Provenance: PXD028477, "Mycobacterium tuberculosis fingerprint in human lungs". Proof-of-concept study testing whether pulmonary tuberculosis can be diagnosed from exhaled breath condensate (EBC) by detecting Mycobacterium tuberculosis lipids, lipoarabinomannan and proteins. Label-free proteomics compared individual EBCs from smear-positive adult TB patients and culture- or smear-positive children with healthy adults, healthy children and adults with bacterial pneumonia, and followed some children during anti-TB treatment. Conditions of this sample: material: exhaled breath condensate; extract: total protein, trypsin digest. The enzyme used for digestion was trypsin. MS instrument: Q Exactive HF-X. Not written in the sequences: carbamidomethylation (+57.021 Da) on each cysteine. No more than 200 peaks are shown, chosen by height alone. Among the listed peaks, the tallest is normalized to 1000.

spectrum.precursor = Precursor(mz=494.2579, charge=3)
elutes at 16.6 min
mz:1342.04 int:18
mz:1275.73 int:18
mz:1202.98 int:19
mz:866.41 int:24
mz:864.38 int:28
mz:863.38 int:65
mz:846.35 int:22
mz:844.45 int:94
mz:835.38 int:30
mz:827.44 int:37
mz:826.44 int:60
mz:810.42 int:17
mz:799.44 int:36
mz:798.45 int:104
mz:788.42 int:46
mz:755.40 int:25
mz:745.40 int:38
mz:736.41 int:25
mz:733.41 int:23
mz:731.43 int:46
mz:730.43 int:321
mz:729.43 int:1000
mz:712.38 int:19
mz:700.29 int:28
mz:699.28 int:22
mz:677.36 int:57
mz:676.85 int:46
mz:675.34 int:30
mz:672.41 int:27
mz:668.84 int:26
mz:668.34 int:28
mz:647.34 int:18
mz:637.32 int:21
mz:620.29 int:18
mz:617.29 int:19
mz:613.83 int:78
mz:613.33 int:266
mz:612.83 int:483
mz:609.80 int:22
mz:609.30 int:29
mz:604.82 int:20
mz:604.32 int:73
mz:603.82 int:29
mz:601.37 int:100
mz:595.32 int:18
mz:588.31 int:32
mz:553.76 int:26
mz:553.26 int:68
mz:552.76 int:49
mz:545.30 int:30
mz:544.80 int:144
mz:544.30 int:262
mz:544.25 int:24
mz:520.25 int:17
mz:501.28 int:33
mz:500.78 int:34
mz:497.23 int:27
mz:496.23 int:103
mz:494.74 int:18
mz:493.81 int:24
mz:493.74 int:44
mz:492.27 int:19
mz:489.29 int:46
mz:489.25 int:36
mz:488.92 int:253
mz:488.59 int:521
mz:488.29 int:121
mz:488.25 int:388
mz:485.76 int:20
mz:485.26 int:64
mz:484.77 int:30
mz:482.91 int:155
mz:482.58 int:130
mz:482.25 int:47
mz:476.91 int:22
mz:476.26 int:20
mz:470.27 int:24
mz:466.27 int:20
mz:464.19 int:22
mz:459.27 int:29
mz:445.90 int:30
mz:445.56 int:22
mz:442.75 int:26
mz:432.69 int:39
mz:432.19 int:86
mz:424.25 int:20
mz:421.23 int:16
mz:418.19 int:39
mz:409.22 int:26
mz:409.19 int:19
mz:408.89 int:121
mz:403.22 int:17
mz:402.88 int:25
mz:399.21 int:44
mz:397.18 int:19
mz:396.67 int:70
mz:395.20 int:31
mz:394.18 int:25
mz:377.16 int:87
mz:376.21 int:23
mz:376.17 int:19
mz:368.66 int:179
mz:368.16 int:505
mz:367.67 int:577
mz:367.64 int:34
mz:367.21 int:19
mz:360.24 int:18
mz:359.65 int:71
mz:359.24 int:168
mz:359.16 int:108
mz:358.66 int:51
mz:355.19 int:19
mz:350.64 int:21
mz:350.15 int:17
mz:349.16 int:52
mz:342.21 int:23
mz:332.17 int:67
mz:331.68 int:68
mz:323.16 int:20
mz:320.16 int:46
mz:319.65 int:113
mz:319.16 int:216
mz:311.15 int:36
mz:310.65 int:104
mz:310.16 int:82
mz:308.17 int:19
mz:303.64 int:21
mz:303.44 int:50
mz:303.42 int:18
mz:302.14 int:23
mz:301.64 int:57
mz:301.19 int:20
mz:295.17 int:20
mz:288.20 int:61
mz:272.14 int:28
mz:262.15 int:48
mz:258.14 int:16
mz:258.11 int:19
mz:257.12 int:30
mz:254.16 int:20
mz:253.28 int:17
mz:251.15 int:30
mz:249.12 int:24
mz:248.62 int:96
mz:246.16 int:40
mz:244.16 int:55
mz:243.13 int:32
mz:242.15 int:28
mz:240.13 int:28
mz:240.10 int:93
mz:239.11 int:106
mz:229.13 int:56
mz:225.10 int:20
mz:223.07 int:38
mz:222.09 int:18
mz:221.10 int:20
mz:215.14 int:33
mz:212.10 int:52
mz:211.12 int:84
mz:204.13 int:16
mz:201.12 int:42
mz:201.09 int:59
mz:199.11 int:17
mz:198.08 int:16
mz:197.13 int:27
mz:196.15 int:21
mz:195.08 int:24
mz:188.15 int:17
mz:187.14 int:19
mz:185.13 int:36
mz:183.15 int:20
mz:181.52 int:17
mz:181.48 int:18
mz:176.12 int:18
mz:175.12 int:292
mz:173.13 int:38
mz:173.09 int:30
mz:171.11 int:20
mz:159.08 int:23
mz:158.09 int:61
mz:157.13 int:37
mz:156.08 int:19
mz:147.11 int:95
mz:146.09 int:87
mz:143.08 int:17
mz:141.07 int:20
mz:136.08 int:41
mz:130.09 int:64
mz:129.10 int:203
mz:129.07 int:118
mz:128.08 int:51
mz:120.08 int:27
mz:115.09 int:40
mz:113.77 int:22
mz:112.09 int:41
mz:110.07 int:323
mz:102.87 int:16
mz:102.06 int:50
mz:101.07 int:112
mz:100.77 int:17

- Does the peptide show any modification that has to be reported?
  Nope.

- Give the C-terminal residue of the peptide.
  Arginine (R)

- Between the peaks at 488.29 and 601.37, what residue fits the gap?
  The residue mass of leucine or isoleucine (L/I) is 113.08, which matches the gap of 113.08.

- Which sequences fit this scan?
  * QQHSRDGALELAR | 0.99

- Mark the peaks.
  y1 +R: 175.12
y2 +A: 246.16
y3 +L: 359.24
y4 +E: 488.29
y5 +L: 601.37
y5²⁺: 301.19
y6 +A: 672.41
y7 +G: 729.43
y8 +D: 844.45
y9²⁺ +R: 500.78
y10²⁺ +S: 544.30
y11²⁺ +H: 612.83
y11³⁺: 408.89
y12²⁺ +Q: 676.85
b2 +QQ: 257.12
b3 +H: 394.18
b5 +SR: 637.32
b5²⁺: 319.16
y1-NH3: 158.09
y3-NH3: 342.21
y4-H2O: 470.27
y8-H2O: 826.44
y9-NH3²⁺: 492.27
y11-H2O²⁺: 603.82
y11-NH3²⁺: 604.32
y12-NH3²⁺: 668.34
b2-H2O: 239.11
b2-NH3: 240.10
b3-H2O: 376.17
b3-NH3: 377.16
b4-NH3: 464.19
b5-NH3: 620.29
b5-H2O²⁺: 310.16
b5-NH3²⁺: 310.65
b6-H2O²⁺: 367.67
b6-NH3²⁺: 368.16
b7-NH3²⁺: 396.67
b8-NH3: 863.38
b8-NH3²⁺: 432.19
b10-H2O²⁺: 552.76
b10-NH3²⁺: 553.26
b11-H2O²⁺: 609.30
a1: 101.07
a2: 229.13
parent-H2O³⁺: 488.25
parent-NH3³⁺: 488.59
internal GA: 129.07
internal AL-CO: 157.13
internal AL: 185.13
internal LE-CO: 215.14
internal HS: 225.10
internal GAL: 242.15
internal LE: 243.13
internal RD: 272.14
internal HSRD: 496.23
immonium E: 102.06
immonium H: 110.07
immonium R-NH3: 112.09
y1 isotope: 176.12
b5-NH3²⁺ isotope: 311.15
y3 isotope: 360.24
b6-NH3²⁺ isotope: 368.66
b7-NH3²⁺ isotope: 397.18
y11³⁺ isotope: 409.22
b8-NH3²⁺ isotope: 432.69
parent-NH3³⁺ isotope: 488.92
parent-NH3³⁺ 2nd isotope: 489.25
internal HSRD isotope: 497.23
y9²⁺ isotope: 501.28
y10²⁺ isotope: 544.80
y10²⁺ 2nd isotope: 545.30
b10-NH3²⁺ isotope: 553.76
y11-NH3²⁺ isotope: 604.82
b11-H2O²⁺ isotope: 609.80
y11²⁺ isotope: 613.33
y11²⁺ 2nd isotope: 613.83
y12²⁺ isotope: 677.36
y7 isotope: 730.43
y7 2nd isotope: 731.43
y8-H2O isotope: 827.44
b8-NH3 isotope: 864.38